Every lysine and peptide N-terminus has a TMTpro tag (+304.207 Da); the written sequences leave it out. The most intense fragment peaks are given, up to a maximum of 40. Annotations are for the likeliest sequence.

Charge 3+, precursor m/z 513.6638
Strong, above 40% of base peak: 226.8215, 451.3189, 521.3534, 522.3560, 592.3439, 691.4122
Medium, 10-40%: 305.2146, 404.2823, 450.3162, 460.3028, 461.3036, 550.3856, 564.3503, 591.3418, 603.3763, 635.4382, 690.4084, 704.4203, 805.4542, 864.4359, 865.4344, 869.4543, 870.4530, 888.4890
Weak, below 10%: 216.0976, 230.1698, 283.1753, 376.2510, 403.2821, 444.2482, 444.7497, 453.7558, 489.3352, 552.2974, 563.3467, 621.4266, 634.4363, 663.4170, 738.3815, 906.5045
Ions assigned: 305.21 is cleaved tag, 376.25 is b1+, 451.32 is y1+, 489.34 is b2+, 550.39 is y2+, 603.38 is b3+, 621.43 is y3+, 704.42 is b4+
Proposed sequence: AINTLTAVK
Est. probability: 99%
Other candidates: nothing close
PTMs: only the fixed ones | Mass error: +0.5 ppm | Intensity explained: 16% | Bonds covered: 7 of 8 | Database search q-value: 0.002 | Source protein: Flagellar M-ring protein (fliF, Q6MHY0) | Precursor neutral mass: 1537.970 Da | Residues the ladder does not order: L5-T6
Likely interfering peptide: VGMVNTLAK/3 at m/z 514.32, with 461.30 is b2+, 522.36 is y2+, 592.34 is b3+, 635.44 is y3+, 691.41 is b4+, 805.45 is b5+, 906.50 is b6+

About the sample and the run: organism=Bdellovibrio bacteriovorus HD100. Sample conditions: strain: HD100 and K-12 MG1655; material: cell pellet; genotype: wild type; medium: Ca/HEPES buffer. Digestion: trypsin. Acquired on Orbitrap Fusion Lumos.